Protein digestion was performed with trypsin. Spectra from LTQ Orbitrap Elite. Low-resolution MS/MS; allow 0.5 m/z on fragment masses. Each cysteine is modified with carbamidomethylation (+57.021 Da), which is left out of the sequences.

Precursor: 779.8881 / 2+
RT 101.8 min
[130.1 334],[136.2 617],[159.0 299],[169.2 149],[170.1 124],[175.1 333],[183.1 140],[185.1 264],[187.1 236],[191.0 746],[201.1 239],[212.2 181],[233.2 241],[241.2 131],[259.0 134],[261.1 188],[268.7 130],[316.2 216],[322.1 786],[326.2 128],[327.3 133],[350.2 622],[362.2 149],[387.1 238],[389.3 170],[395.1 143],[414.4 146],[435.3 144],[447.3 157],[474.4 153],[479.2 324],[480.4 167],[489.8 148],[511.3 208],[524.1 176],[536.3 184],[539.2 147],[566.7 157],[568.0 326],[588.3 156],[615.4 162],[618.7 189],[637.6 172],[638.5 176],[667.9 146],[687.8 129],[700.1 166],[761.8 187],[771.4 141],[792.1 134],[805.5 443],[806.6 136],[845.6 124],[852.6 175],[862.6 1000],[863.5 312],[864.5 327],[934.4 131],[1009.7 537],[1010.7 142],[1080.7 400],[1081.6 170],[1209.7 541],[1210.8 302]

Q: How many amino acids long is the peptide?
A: A total of 13 residues.

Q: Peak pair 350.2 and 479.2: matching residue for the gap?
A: Taking the difference yields 129.0, in agreement with glutamate (E), residue mass 129.0.

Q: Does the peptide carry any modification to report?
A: No modification to report.

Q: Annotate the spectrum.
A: 175.1 y1, 389.3 y3, 536.3 y4, 637.6 y5, 805.5 y7, 862.6 y8, 1009.7 y9, 1080.7 y10, 1209.7 y11, 350.2 b2, 479.2 b3, 322.1 a2, 159.0 immonium W, 806.6 y7 isotope, 863.5 y8 isotope, 1010.7 y9 isotope, 1081.6 y10 isotope, 1210.8 y11 isotope

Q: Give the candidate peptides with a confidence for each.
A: YWEAFGPATFITR - firm

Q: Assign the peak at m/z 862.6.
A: At m/z 862.6 the ion is y8, which denotes the last 8 residues (GPATFITR), charge 1+.

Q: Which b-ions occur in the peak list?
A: b2 and b3.

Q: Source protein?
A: Sulfhydrylase FUB7 (FUB7, A0A0D2YG02), residues 254 to 266.

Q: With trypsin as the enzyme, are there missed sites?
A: None were missed.